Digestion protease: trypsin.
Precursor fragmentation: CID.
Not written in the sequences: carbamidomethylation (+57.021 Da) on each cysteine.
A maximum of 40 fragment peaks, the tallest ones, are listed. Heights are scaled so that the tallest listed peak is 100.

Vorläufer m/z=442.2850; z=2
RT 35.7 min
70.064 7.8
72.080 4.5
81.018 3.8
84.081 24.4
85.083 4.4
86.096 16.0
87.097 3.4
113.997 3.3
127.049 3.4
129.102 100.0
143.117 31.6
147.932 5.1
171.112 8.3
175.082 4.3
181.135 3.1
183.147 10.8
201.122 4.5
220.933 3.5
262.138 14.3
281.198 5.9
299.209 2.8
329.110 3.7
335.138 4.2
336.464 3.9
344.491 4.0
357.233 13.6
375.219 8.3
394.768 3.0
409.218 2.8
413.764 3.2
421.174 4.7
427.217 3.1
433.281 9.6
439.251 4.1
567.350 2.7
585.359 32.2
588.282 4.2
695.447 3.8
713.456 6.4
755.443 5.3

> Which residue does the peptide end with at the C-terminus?
Lysine (K).

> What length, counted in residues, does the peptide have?
Its length is 8 residues.

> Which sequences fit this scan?
1) GLKPLLDK, probability 0.98

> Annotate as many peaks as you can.
129.10 -> y1-H2O, 585.36 -> y5, 143.12 -> a2, 84.08 -> immonium K-NH3, 86.10 -> immonium L/I, 262.14 -> y2, 357.23 -> y6++, 433.28 -> prec-H2O++, 171.11 -> b2, 375.22 -> y3, 70.06 -> immonium P, 713.46 -> y6, 281.20 -> b3-H2O, 85.08 -> immonium K-NH3 isotope, 439.25 -> internal PLLD, 695.45 -> y6-H2O, 87.10 -> immonium L/I isotope, 299.21 -> b3, 567.35 -> y5-H2O